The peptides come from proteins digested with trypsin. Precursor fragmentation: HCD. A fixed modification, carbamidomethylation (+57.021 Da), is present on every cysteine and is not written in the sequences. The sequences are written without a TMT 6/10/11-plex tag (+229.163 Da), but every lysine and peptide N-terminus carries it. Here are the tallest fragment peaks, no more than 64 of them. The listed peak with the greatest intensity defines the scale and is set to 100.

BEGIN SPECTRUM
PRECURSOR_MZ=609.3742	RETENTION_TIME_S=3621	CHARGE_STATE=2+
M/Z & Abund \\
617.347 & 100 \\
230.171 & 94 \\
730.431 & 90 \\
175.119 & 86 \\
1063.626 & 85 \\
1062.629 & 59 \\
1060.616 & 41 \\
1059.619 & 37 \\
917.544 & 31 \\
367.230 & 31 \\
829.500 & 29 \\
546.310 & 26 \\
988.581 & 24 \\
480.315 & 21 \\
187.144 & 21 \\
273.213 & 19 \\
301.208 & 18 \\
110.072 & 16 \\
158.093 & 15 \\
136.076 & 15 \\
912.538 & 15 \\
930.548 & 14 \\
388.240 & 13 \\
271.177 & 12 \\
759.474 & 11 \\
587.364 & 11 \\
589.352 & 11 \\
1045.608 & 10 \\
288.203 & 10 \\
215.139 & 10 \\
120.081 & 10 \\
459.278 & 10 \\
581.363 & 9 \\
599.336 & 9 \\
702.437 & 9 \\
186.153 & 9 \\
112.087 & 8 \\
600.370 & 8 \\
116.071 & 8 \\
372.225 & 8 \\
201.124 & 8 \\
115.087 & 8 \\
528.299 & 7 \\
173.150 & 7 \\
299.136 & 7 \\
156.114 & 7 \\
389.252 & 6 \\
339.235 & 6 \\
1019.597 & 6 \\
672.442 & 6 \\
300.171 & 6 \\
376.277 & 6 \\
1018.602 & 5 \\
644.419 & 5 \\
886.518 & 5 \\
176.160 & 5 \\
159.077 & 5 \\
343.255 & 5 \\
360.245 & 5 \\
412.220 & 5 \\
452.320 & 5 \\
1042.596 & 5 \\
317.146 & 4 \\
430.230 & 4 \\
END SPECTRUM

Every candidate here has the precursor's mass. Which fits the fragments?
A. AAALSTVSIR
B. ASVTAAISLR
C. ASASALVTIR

Choose C, ASASALVTIR. Matching b and y ions: 7 for A, 8 for B and 14 for C.

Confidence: secure, 99%
Identified fragments: 617.347 is b5 | 230.171 is cleaved tag | 730.431 is b6 | 175.119 is y1 | 917.544 is y9 | 829.500 is b7 | 546.310 is b4 | 187.144 is TI-CO internal | 273.213 is a1 | 301.208 is b1 | 158.093 is y1-NH3 | 912.538 is b8-H2O | 930.548 is b8 | 388.240 is b2 | 271.177 is y2-NH3 | 759.474 is y7 | 589.352 is a5 | 288.203 is y2 | 215.139 is TI internal | 459.278 is b3 | 599.336 is b5-H2O | 702.437 is a6 | 112.087 is Imm-R-NH3 | 600.370 is prec-H2O^2+ | 372.225 is y3-NH3 | 201.124 is VT internal | 528.299 is b4-H2O | 389.252 is y3 | 672.442 is y6 | 159.077 is SA internal | 360.245 is a2 | 317.146 is SASA internal